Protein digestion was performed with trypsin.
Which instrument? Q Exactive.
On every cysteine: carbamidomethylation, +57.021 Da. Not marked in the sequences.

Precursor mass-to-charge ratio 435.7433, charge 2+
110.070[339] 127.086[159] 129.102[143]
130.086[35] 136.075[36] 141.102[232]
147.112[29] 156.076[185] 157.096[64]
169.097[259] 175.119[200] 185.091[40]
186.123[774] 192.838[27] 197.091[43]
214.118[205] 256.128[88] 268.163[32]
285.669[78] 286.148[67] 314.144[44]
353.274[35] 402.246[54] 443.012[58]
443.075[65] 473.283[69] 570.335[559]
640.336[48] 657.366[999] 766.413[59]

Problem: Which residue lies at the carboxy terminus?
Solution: Arginine, R.

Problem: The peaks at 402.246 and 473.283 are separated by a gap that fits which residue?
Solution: The gap comes to 71.037. The residue that fits is alanine (A), residue mass 71.037.

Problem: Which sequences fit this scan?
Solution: NVSPAVQR
Match confidence: 0.99
Runners-up: none in contention

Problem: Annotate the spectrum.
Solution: int PA-CO 141.102; int SP-CO 157.096; int PA 169.097; y1 175.119; int SP 185.091; a2 186.123; b2-NH3 197.091; b2 214.118; int SPA 256.128; int PAV 268.163; y5++ 285.669; y2-NH3 286.148; y3 402.246; y4 473.283; y5 570.335; y6-NH3 640.336; y6 657.366